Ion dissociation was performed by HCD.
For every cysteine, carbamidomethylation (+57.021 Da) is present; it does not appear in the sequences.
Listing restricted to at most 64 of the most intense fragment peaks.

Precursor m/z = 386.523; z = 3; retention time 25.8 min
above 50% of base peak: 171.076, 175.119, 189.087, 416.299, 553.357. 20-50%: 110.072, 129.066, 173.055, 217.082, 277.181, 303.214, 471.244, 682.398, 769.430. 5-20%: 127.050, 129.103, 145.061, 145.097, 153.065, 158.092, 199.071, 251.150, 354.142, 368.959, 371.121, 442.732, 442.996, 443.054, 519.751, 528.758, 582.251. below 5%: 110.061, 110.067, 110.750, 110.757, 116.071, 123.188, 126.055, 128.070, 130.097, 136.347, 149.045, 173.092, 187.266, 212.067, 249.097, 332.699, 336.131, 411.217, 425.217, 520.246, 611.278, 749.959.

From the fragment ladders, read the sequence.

The neutral mass of the precursor (m/z 386.523, 3+) is 1156.547 Da.

From a start of water plus a proton (19.018), the y ions read from the C-terminal end:
y1 175.119: +156.101 = R
y2 303.214: +128.095 = K
y3 416.299: +113.085 = L/I
y4 553.357: +137.058 = H
y5 682.398: +129.041 = E
y6 769.430: +87.032 = S
How far from the last y ion to MH+? 388.12 = an unresolved gap

What the steps support is <gap 388.12>SEHLKR; they leave the rest open. L = Leu or Ile.

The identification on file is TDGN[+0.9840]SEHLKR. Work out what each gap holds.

TDGN[+0.9840] accounts for the 388.12 gap (calc. 388.123).
Peptide mass: 1156.547 Da (calculated).

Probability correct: 99%
Fragment ions:
m/z 110.072: immonium H
m/z 145.061: DG-CO internal
m/z 158.092: y1-NH3
m/z 173.055: DG internal
m/z 175.119: y1
m/z 189.087: a2
m/z 199.071: b2-H2O
m/z 217.082: b2
m/z 251.150: HL internal
m/z 277.181: y4(2+)
m/z 303.214: y2
m/z 332.699: y5-H2O(2+)
m/z 336.131: SEH-H2O internal
m/z 354.142: SEH internal
m/z 371.121: b4-H2O
m/z 416.299: y3
m/z 442.732: y7(2+)
m/z 471.244: y8(2+)
m/z 519.751: y9-H2O(2+)
m/z 520.246: y9-NH3(2+)
m/z 528.758: y9(2+)
m/z 553.357: y4
m/z 682.398: y5
m/z 769.430: y6